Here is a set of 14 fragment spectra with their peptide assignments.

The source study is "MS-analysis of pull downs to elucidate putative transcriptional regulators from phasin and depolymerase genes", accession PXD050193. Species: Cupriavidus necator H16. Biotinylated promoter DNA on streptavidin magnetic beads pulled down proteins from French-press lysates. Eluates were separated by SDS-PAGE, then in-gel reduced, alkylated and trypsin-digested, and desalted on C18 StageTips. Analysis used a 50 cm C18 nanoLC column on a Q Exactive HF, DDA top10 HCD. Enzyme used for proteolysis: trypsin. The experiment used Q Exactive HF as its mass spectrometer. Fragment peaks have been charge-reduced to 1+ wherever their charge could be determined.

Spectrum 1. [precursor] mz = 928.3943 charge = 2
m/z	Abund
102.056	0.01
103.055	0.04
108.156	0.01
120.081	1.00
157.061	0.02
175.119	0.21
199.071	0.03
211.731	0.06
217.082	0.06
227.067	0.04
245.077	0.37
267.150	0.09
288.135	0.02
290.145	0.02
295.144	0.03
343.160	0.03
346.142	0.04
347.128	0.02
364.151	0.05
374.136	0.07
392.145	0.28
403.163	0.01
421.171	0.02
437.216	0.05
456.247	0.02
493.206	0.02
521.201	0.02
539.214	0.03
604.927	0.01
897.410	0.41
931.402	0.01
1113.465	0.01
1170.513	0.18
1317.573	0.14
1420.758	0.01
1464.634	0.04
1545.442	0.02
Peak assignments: 175.12 y1 +R | 290.15 y2 +D | 437.22 y3 +F | 897.41 y7 | 1170.51 y10 +GTD | 1317.57 y11 +F | 1464.63 y12 +F | 245.08 b2 +[+42.0106]-SD | 392.15 b3 +F | 539.21 b4 +F | 227.07 b2-H2O | 374.14 b3-H2O | 521.20 b4-H2O | 102.06 a1 | 217.08 a2 | 364.15 a3 | 267.15 internal FF-CO | 295.14 internal FF | 421.17 internal FGTD | 120.08 immonium F
Assignment: [+42.0106]-SDFFFGTDPFSEFDR
Confidence: 99%
Calculated mass: 1854.7737 Da
Matched intensity: 89%
Precursor neutral mass: 1854.774 Da

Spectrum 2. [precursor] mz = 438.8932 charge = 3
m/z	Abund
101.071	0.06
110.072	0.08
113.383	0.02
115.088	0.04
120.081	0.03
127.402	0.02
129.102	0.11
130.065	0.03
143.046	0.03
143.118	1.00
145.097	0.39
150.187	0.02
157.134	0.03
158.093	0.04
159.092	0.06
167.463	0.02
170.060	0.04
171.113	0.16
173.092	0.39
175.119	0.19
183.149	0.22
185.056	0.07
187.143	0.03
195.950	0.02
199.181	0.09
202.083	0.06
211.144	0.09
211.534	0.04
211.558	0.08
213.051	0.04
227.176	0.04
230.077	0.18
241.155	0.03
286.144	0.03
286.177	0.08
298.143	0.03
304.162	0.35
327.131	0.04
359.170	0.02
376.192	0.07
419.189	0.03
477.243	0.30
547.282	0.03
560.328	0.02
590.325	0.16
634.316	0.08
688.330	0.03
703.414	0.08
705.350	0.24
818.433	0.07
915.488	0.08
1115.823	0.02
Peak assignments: 175.12 y1 +R | 304.16 y2 +E | 419.19 y3 +D | 547.28 y4 +K | 634.32 y5 +S | 705.35 y6 +A | 818.43 y7 +L | 915.49 y8 +P | 171.11 b2 +AV | 158.09 y1-NH3 | 688.33 y6-NH3 | 143.12 a2 | 183.15 internal PL-CO | 202.08 internal DN-CO | 211.14 internal PL | 230.08 internal DN | 327.13 internal DNP
Assignment: AVDNPLASKDER
Confidence: 99%
Calculated mass: 1313.6575 Da
Matched intensity: 52%
Precursor neutral mass: 1313.658 Da

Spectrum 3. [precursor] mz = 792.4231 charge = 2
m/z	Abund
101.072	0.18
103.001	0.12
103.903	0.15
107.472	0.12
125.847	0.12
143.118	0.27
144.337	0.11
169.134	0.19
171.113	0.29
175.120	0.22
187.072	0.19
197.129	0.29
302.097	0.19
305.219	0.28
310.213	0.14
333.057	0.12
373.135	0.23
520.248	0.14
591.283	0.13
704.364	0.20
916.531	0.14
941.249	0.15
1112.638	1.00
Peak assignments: 175.12 y1 +R | 520.25 y5 | 591.28 y6 +A | 704.36 y7 +I | 916.53 y9 +LV | 1112.64 y11 +PV | 171.11 b2 +VA | 143.12 a2 | 169.13 internal PV-CO | 187.07 internal AD | 197.13 internal PV | 302.10 internal ADD | 310.21 internal PVL | 373.14 internal ADDA
Assignment: VADDAPVLVIASGSNR
Confidence: 90%
Calculated mass: 1582.8315 Da
Matched intensity: 73%
Precursor neutral mass: 1582.832 Da

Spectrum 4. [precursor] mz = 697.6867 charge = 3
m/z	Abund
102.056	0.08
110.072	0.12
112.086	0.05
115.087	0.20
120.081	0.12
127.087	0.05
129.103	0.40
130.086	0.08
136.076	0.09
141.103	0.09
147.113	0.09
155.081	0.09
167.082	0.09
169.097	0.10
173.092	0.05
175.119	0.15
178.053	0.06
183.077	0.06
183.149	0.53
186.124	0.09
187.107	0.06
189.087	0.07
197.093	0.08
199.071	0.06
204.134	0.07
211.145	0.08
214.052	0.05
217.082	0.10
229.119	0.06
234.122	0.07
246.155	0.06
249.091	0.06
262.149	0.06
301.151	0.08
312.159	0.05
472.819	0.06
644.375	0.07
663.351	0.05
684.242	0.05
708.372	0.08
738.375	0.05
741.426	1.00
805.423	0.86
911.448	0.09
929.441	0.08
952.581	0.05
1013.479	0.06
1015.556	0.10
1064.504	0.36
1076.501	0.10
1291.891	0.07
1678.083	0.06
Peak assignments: 175.12 y1 +R | 708.37 y6 | 805.42 y7 +P | 1015.56 y9 +PL | 186.12 b2 +GK | 301.15 b3 +D | 1076.50 b10 | 644.38 y6-CH4SO | 741.43 y7-CH4SO | 169.10 b2-NH3 | 911.45 b9-H2O | 102.06 immonium E | 112.09 immonium R-NH3
Assignment: GKDVLDEATM[+15.9949]PLPATTM[+15.9949]LR
Confidence: 90%
Calculated mass: 2090.0388 Da
Matched intensity: 42%
Precursor neutral mass: 2090.038 Da

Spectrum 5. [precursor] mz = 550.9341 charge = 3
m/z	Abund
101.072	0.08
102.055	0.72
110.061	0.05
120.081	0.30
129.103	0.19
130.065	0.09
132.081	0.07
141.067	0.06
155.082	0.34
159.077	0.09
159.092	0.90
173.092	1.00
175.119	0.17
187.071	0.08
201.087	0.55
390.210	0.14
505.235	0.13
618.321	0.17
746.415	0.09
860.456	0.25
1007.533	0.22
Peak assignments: 175.12 y1 +R | 390.21 y3 +TN | 505.24 y4 +D | 618.32 y5 +L | 746.42 y6 +K | 860.46 y7 +N | 1007.53 y8 +F | 201.09 b2 +AE | 173.09 a2 | 159.08 internal AD-CO | 187.07 internal AD | 102.06 immonium E | 120.08 immonium F | 159.09 immonium W
Assignment: AEADAWFNKLDTNR
Confidence: 99%
Calculated mass: 1649.7798 Da
Matched intensity: 85%
Precursor neutral mass: 1649.780 Da

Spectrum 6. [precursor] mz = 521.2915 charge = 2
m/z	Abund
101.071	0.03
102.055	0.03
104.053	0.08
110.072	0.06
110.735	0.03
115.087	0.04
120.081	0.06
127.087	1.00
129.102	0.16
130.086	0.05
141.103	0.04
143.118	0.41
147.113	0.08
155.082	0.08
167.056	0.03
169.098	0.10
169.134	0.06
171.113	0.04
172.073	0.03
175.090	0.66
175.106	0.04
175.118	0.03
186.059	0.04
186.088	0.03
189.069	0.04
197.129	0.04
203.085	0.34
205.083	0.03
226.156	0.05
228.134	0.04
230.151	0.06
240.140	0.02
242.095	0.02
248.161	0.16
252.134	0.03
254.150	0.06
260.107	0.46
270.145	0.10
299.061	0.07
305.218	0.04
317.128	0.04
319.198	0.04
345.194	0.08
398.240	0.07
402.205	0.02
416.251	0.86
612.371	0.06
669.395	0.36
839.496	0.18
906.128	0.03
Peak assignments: 147.11 y1 +K | 248.16 y2 +T | 319.20 y3 +A | 416.25 y4 +P | 612.37 y6 +PV | 669.40 y7 +G | 839.50 y9 +GI | 203.09 b2 +AM | 260.11 b3 +G | 129.10 y1-H2O | 130.09 y1-NH3 | 230.15 y2-H2O | 398.24 y4-H2O | 242.10 b3-H2O | 175.09 a2 | 127.09 internal GP-CO | 141.10 internal PA-CO | 143.12 internal GI-CO | 155.08 internal GP | 169.10 internal PA | 169.13 internal PV-CO | 171.11 internal GI | 189.07 internal MG | 197.13 internal PV | 228.13 internal GIG | 252.13 internal PAT-H2O | 254.15 internal GPV | 270.15 internal PAT | 104.05 immonium M
Assignment: AMGIGPVPATK
Confidence: 99%
Calculated mass: 1040.5689 Da
Matched intensity: 87%
Precursor neutral mass: 1040.568 Da

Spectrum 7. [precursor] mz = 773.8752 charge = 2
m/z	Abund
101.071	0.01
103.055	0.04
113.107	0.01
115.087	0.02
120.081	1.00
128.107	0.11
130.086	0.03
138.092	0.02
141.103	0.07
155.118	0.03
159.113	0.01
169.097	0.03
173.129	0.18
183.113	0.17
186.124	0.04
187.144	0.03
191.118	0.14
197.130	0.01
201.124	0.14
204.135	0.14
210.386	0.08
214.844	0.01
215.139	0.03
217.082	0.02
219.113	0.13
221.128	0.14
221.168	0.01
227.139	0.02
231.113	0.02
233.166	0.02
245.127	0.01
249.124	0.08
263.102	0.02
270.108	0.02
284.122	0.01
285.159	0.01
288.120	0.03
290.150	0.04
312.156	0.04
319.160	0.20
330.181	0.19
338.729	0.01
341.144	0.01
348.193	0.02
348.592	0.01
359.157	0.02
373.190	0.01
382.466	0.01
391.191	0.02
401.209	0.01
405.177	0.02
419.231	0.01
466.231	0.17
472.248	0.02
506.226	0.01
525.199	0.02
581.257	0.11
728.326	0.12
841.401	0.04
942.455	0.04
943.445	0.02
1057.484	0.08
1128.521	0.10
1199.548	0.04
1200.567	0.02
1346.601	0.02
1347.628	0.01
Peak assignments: 204.14 y2 +GK | 319.16 y3 +D | 373.19 b3 +VSW | 472.25 b4 +V | 130.09 y1-NH3 | 186.12 y2-H2O | 1057.48 y10-H2O | 169.10 b2-H2O | 159.11 a2
Assignment: VSWVGTC[+57.0215]RNPADGK
Confidence: 90%
Calculated mass: 1545.7358 Da
Matched intensity: 13%
Precursor neutral mass: 1545.736 Da

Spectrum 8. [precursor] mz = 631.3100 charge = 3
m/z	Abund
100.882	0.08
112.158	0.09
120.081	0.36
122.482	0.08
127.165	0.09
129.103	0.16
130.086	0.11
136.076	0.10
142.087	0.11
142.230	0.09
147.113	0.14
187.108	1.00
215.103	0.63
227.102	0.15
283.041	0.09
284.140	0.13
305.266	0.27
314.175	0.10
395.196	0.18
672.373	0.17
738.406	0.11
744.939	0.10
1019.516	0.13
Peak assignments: 147.11 y1 +K | 672.37 y5 | 1019.52 y8 +PSY | 215.10 b2 +DV | 314.18 b3 +V | 129.10 y1-H2O | 130.09 y1-NH3 | 187.11 a2 | 227.10 internal PE | 284.14 internal PW | 136.08 immonium Y
Assignment: DVVPESVM[+15.9949]PSYPWLEK
Confidence: 90%
Calculated mass: 1890.9074 Da
Matched intensity: 63%
Precursor neutral mass: 1890.908 Da

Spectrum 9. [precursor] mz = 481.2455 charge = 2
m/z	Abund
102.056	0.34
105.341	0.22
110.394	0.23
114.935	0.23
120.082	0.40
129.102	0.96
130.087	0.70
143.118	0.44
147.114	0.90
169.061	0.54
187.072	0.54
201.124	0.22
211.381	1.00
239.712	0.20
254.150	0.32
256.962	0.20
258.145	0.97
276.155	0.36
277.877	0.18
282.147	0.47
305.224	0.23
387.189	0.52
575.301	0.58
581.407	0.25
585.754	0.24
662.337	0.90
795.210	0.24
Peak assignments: 147.11 y1 +K | 276.16 y2 +E | 575.30 y5 +GLE | 662.34 y6 +S | 187.07 b2 +EG | 387.19 b4 +LS | 129.10 y1-H2O | 130.09 y1-NH3 | 258.15 y2-H2O | 169.06 b2-H2O | 282.15 b3-H2O | 102.06 a1 | 201.12 internal LS
Assignment: EGLSGLEEK
Confidence: 99%
Calculated mass: 960.4764 Da
Matched intensity: 65%
Precursor neutral mass: 960.476 Da

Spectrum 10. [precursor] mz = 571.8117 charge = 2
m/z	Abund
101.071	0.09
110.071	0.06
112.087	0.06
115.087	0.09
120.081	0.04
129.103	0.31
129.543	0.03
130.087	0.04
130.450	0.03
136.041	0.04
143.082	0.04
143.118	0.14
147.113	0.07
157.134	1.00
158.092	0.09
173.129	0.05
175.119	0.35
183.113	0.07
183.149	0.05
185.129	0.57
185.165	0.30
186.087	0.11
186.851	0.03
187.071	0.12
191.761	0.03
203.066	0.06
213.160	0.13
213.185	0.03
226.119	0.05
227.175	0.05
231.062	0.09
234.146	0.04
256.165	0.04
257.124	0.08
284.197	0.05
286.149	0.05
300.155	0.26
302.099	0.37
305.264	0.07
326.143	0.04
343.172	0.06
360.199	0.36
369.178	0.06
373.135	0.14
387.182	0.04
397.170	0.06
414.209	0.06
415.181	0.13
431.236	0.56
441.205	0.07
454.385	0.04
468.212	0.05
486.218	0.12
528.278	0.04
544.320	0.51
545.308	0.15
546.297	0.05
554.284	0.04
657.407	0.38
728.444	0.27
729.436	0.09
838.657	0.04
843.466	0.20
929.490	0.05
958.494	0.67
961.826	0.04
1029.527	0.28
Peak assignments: 175.12 y1 +R | 360.20 y3 +GQ | 431.24 y4 +A | 544.32 y5 +L | 657.41 y6 +L | 728.44 y7 +A | 843.47 y8 +D | 958.49 y9 +D | 1029.53 y10 +A | 185.13 b2 +LA | 300.16 b3 +D | 415.18 b4 +D | 486.22 b5 +A | 158.09 y1-NH3 | 286.15 y2-NH3 | 343.17 y3-NH3 | 414.21 y4-NH3 | 397.17 b4-H2O | 468.21 b5-H2O | 157.13 a2 | 186.09 internal GQ | 187.07 internal AD | 203.07 internal DD-CO | 227.18 internal LL | 231.06 internal DD | 257.12 internal AGQ | 302.10 internal ADD | 373.14 internal ADDA | 101.07 immonium Q | 112.09 immonium R-NH3
Assignment: LADDALLAGQR
Confidence: 99%
Calculated mass: 1141.6091 Da
Matched intensity: 73%
Precursor neutral mass: 1141.609 Da

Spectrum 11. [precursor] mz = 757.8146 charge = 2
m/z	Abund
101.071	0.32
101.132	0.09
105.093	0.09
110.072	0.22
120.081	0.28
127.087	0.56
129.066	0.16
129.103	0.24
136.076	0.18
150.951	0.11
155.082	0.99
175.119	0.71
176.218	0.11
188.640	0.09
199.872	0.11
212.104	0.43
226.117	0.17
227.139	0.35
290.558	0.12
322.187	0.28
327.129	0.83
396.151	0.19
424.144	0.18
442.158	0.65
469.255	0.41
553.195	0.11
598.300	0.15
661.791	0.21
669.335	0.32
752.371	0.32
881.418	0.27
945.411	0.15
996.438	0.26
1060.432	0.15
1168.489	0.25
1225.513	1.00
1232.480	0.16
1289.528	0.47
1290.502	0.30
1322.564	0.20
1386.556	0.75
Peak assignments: 175.12 y1 +R | 322.19 y2 +F | 469.26 y3 +F | 598.30 y4 +E | 669.34 y5 +A | 945.41 y7 +EM[+15.9949] | 1060.43 y8 +D | 1232.48 y10 +GD | 1289.53 y11 +G | 1386.56 y12 +P | 129.07 b2 +GA | 226.12 b3 +P | 752.37 y6-CH4SO | 881.42 y7-CH4SO | 996.44 y8-CH4SO | 1168.49 y10-CH4SO | 1225.51 y11-CH4SO | 1322.56 y12-CH4SO | 101.07 a2 | 212.10 internal PGG | 327.13 internal PGGD | 442.16 internal PGGDD | 120.08 immonium F
Assignment: GAPGGDDEM[+15.9949]AEFFR
Confidence: 99%
Calculated mass: 1513.6144 Da
Matched intensity: 67%
Precursor neutral mass: 1513.615 Da

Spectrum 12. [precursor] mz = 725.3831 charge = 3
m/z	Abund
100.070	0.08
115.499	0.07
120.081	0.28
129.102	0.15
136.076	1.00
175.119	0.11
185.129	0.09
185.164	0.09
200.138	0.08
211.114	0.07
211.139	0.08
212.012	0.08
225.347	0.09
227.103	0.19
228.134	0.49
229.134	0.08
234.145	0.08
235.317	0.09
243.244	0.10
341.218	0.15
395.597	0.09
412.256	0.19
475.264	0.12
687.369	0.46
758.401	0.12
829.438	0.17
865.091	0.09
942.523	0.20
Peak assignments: 234.15 y2 +SK | 687.37 y6 | 758.40 y7 +A | 829.44 y8 +A | 942.52 y9 +L | 228.13 b2 +IN | 341.22 b3 +L | 412.26 b4 +A | 129.10 y1-H2O | 200.14 a2 | 185.13 internal LA | 227.10 internal PE | 136.08 immonium Y
Assignment: INLAISDGDAYVLAAPELNSK
Confidence: 90%
Calculated mass: 2173.1267 Da
Matched intensity: 69%
Precursor neutral mass: 2173.127 Da

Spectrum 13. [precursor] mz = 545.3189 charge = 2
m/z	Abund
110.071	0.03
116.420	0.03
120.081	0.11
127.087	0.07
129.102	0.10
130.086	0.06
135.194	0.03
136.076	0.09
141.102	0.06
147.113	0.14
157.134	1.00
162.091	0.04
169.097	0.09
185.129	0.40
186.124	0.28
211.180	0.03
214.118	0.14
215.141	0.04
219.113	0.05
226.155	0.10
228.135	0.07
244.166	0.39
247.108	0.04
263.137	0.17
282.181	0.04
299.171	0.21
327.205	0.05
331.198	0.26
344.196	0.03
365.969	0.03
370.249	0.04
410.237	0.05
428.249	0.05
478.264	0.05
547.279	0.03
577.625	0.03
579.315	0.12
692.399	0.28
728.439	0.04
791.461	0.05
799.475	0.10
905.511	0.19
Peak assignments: 147.11 y1 +K | 244.17 y2 +P | 331.20 y3 +S | 478.26 y4 +F | 579.32 y5 +T | 692.40 y6 +L | 791.46 y7 +V | 905.51 y8 +N | 185.13 b2 +AL | 299.17 b3 +N | 129.10 y1-H2O | 130.09 y1-NH3 | 226.16 y2-H2O | 157.13 a2 | 186.12 internal NV-CO | 214.12 internal NV | 215.14 internal LT | 228.14 internal LN | 327.21 internal LNV | 428.25 internal NVLT | 120.08 immonium F
Assignment: ALNVLTFSPK
Confidence: 99%
Calculated mass: 1088.6230 Da
Matched intensity: 79%
Precursor neutral mass: 1088.623 Da

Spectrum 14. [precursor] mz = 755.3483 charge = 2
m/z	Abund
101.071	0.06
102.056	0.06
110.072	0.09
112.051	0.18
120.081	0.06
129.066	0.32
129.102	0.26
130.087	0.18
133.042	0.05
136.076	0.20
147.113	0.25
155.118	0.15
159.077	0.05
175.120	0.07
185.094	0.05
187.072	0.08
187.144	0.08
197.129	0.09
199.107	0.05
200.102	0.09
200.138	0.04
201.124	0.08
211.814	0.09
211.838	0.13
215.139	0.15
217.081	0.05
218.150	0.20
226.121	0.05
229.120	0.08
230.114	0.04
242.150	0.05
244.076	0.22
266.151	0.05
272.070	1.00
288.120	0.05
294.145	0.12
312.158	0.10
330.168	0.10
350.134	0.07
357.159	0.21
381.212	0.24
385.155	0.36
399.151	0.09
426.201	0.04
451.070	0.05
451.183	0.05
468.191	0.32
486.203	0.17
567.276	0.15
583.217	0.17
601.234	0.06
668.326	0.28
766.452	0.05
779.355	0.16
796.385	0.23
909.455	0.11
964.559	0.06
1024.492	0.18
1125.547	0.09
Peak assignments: 147.11 y1 +K | 218.15 y2 +A | 381.21 y3 +Y | 567.28 y5 +GE | 668.33 y6 +T | 796.39 y7 +Q | 909.46 y8 +I | 1024.49 y9 +D | 1125.55 y10 +T | 272.07 b2 +[-17.0265]-QC[+57.0215] | 385.16 b3 +L | 486.20 b4 +T | 601.23 b5 +D | 129.10 y1-H2O | 130.09 y1-NH3 | 200.14 y2-H2O | 201.12 y2-NH3 | 779.36 y7-NH3 | 468.19 b4-H2O | 583.22 b5-H2O | 244.08 a2 | 357.16 a3 | 159.08 internal TG | 187.07 internal GE | 187.14 internal LT-CO | 197.13 internal LT-H2O | 215.14 internal LT | 217.08 internal TD | 229.12 internal DI | 230.11 internal QT | 242.15 internal IQ | 288.12 internal TGE | 312.16 internal LTD-H2O | 330.17 internal LTD | 350.13 internal GEY | 451.18 internal TGEY | 101.07 immonium Q | 102.06 immonium E | 133.04 immonium C(cam) | 136.08 immonium Y
Assignment: [-17.0265]-QC[+57.0215]LTDIQTGEYAK
Confidence: 99%
Calculated mass: 1508.6817 Da
Matched intensity: 78%
Precursor neutral mass: 1508.682 Da